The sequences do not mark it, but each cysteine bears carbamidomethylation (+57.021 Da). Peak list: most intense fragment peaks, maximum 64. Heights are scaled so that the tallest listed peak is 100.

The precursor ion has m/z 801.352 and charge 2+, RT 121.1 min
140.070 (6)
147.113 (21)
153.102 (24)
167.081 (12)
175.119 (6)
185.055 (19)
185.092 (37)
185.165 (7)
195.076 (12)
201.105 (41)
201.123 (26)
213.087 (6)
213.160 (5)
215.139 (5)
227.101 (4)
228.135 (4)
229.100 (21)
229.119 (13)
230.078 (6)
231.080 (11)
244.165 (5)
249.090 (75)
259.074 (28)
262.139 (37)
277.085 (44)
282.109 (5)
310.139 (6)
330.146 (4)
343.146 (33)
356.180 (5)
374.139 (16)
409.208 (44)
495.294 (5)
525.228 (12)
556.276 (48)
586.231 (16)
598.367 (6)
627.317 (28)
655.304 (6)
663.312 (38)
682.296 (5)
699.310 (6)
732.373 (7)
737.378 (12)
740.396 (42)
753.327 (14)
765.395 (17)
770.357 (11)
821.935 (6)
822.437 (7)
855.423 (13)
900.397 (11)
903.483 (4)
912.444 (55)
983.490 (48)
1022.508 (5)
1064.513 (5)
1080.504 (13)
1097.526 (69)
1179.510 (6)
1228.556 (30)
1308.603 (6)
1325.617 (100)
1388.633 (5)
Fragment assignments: y1 = 147.113, internal-PM-CO = 201.105, internal-DL-CO = 201.123, b2-CH4SO = 213.087, internal-EP = 227.101, internal-PM = 229.100, internal-DL = 229.119, a2 = 249.090, b2-H2O = 259.074, y2 = 262.139, b2 = 277.085, b3-CH4SO = 310.139, internal-PMN = 343.146, b3 = 374.139, y3 = 409.208, y4 = 556.276, internal-PMNAGD = 586.231, y5 = 627.317, y12++ = 663.312, y6 = 740.396, y7 = 855.423, y8 = 912.444, y9 = 983.490, y10-NH3 = 1080.504, y10 = 1097.526, y11 = 1228.556, y12 = 1325.617
Best match: M[Oxidation]EPMNAGDLAFFDK
Confidence: likely
Other possibilities: M[Oxidation]EPMNAGDIAFFDK (unlikely)
Observed mass: 1600.689 Da

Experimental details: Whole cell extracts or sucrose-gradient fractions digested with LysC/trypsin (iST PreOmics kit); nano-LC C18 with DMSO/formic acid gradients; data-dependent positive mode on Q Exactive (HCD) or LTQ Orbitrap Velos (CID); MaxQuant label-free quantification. Recorded for this sample: organism: Bdellovibrio bacteriovorus; material: cells; extract: whole cell extract; method: Q Exactive, HCD, 120 min gradient. enzyme=trypsin. Fragmented by HCD.